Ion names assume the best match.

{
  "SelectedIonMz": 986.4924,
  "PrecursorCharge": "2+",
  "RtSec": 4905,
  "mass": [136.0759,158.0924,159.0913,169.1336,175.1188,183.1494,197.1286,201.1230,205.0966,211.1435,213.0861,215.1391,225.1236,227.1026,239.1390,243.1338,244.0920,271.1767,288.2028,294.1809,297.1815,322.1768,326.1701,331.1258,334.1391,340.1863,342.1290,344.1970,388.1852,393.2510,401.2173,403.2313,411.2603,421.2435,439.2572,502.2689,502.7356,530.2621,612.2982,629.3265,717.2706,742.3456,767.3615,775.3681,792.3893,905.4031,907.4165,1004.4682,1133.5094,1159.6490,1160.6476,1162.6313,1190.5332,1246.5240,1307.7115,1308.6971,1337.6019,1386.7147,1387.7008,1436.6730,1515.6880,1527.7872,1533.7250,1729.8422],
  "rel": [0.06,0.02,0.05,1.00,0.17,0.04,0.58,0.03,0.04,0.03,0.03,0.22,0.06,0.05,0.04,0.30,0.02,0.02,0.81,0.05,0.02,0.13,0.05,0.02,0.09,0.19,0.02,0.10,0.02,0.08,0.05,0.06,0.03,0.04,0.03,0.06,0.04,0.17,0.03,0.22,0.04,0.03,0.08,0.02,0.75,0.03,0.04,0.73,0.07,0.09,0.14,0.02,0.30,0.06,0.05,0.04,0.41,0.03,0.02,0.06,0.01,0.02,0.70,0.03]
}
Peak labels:
| m/z | ion |
|---|---|
| 175.12 | y1 +R |
| 288.20 | y2 +L |
| 403.23 | y3 +D |
| 629.33 | y5 +PE |
| 792.39 | y6 +Y |
| 907.42 | y7 +D |
| 1004.47 | y8 +P |
| 502.74 | y8²⁺ |
| 1133.51 | y9 +E |
| 1190.53 | y10 +G |
| 1337.60 | y11 +F |
| 1436.67 | y12 +V |
| 1533.73 | y13 +P |
| 767.36 | y13²⁺ |
| 1729.84 | y15 +PV |
| 243.13 | b2 +EL |
| 340.19 | b3 +P |
| 439.26 | b4 +V |
| 158.09 | y1-NH3 |
| 271.18 | y2-NH3 |
| 612.30 | y5-NH3 |
| 775.37 | y6-NH3 |
| 225.12 | b2-H2O |
| 322.18 | b3-H2O |
| 421.24 | b4-H2O |
| 215.14 | a2 |
| 411.26 | a4 |
| 169.13 | internal PV-CO |
| 183.15 | internal LP-CO |
| 197.13 | internal PV |
| 205.10 | internal FG |
| 211.14 | internal LP |
| 213.09 | internal PD |
| 227.10 | internal EP |
| 294.18 | internal PVP |
| 334.14 | internal FGE |
| 342.13 | internal EPD |
| 344.20 | internal PVF |
| 393.25 | internal PVPV |
| 401.22 | internal PVFG |
| 530.26 | internal PVFGE |
| 717.27 | internal PDYPED |
| 136.08 | imm. Y |
Match: ELPVPVFGEPDYPEDLR, probability 99%
PTMs: none | Calculated mass: 1970.9626 Da | Share of listed intensity explained: 90% | Bonds covered: 14 of 16 | Precursor neutral mass: 1970.970 Da | Order taken from the database: E1-L2, P13-E14

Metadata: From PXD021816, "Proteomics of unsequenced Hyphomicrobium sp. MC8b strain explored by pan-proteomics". The sample analysed here came from Hyphomicrobium sp. MC8b. Experimental condition: strain: MC8b; material: cells; medium: mineral minimal medium; time: exponential phase; genome: PRJEB40967. For digestion, trypsin was used. Instrument used: Q Exactive HF.